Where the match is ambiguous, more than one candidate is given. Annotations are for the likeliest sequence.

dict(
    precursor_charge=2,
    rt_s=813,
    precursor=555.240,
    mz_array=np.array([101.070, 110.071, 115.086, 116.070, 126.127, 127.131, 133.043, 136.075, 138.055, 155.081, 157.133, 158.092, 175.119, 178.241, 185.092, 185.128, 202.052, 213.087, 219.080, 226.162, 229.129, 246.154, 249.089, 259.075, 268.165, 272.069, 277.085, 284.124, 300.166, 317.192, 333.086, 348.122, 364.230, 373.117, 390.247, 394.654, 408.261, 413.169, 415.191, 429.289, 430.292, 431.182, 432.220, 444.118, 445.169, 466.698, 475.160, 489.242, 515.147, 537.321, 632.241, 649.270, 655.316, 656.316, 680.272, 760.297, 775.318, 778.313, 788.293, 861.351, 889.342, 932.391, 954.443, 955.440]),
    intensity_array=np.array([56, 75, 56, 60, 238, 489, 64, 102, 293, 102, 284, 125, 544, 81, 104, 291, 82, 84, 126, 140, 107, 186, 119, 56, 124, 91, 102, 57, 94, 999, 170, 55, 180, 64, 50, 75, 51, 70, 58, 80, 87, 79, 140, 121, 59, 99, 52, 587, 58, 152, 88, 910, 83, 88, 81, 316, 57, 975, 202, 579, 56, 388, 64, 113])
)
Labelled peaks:
y3: 317.19
y7: 778.31
y6: 649.27
y5: 489.24
y8-CH4SO: 861.35
y1: 175.12
y9-CH4SO: 932.39
y7-H2O: 760.30
b2: 185.13
a2: 157.13
y2: 246.15
internal-C(+57.02)GD: 333.09
y4: 432.22
internal-AM(+15.99): 219.08
y1-NH3: 158.09
b3-CH4SO: 268.17
internal-M(+15.99)E-CO: 249.09
y2-NH3: 229.13
internal-M(+15.99)E: 277.09
y3-NH3: 300.17
y6-NH3: 632.24
C(cam) immonium: 133.04
y4-NH3: 415.19
internal-M(+15.99)E-H2O: 259.08
internal-AM(+15.99)E: 348.12
Peptide call: LAM(+15.99)EC(+57.02)GDAAR (99%)
Mods: oxidation on M3 and carbamidomethylation on C5
Molecular formula: C42H72N14O17S2
Intensity explained: 64%
Backbone bonds with an ion: 8 of 9
Protein match: DUF87 domain-containing protein (KCV87_11965, A0AA45LBI1)
Protein positions: 167-176
Taxon: Actinosynnema pretiosum
Measured neutral mass: 1108.465 Da
Residues the ladder does not order: L1-A2

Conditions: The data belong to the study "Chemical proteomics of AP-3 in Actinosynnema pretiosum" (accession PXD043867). This one is from Actinosynnema pretiosum. Experimental condition: strain: ATCC 31280; material: mycelium cell lysate; genotype: wild type; extract: photoaffinity probe pull-down, streptavidin enrichment; tmt mix: dead-YNE control probe (126) and QG-YNE AP-3 probe (127). Digestion was done with trypsin. Measured on Orbitrap Fusion Lumos (HCD).